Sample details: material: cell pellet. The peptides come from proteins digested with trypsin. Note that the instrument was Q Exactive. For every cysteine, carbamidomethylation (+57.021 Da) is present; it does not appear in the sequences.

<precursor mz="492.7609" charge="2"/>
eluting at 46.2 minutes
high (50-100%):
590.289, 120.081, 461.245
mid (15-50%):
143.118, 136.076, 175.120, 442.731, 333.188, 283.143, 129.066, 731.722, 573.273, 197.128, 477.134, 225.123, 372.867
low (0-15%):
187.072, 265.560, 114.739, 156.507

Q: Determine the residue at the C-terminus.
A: Arginine [R].

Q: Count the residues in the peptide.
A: 9 residues.

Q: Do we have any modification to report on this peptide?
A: Yes. On the peptide: cyclisation to pyroglutamate on the N-terminus.

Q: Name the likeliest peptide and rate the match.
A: [Gln->pyro-Glu]-QIGLEQASR
Estimated probability: 0.99

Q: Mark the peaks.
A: y1 (175.120), y3 (333.188), y4 (461.245), y5 (590.289), b2 (225.123), a2 (197.128)

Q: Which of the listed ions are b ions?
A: b2.

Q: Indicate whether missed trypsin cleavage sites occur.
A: No site was missed.

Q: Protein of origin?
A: HTH cro/C1-type domain-containing protein (HMPREF9195_02266, A0AA87TE20, Treponema medium), residues 16 to 24.